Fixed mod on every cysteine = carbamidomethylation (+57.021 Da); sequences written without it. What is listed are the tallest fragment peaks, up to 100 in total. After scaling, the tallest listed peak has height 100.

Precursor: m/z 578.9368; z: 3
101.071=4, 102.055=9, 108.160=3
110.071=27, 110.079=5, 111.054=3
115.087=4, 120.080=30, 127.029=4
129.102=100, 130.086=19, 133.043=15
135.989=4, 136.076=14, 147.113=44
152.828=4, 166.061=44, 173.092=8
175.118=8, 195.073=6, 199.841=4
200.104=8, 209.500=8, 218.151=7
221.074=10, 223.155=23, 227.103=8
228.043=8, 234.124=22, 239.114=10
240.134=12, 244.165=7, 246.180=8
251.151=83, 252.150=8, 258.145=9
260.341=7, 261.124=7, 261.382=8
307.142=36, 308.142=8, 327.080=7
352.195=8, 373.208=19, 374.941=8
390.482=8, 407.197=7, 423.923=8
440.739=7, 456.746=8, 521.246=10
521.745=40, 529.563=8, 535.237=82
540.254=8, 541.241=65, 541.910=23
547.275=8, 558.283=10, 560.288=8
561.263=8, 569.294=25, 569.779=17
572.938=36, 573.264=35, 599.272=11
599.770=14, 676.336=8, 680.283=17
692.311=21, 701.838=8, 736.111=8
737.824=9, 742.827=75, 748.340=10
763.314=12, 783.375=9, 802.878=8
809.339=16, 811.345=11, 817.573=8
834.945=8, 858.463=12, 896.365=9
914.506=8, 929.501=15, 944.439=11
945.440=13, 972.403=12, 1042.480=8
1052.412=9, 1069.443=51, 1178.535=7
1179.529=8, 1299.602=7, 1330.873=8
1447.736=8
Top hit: IHTGEKPYECNVCK (prob. 0.99)
Modified residues: only the fixed ones
Monoisotopic mass: 1733.7865 Da
Error: +1.2 ppm
Explained intensity: 50%
Precursor neutral mass: 1733.789 Da
Identified fragments:
mz,ion
102.06,imm E
110.07,imm H
129.10,y1-H2O
130.09,y1-NH3
133.04,imm C(cam)
136.08,imm Y
147.11,y1
223.16,a2
251.15,b2
307.14,y2
352.20,b3
373.21,b7-H2O++
541.24,y13+++
572.94,parent-H2O+++
573.26,parent-NH3+++
599.27,y9++
599.77,b10-NH3++
680.28,y5
692.31,y11++
742.83,y12++
809.34,y6
811.35,y13++
972.40,y7
1052.41,y8-NH3
1069.44,y8
1179.53,y9-H2O

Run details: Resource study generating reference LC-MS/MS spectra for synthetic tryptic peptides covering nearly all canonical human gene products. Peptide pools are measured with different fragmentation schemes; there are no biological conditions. Recorded for this sample: run type: standard. Fragmented using HCD. Sample: chemically synthesised peptides.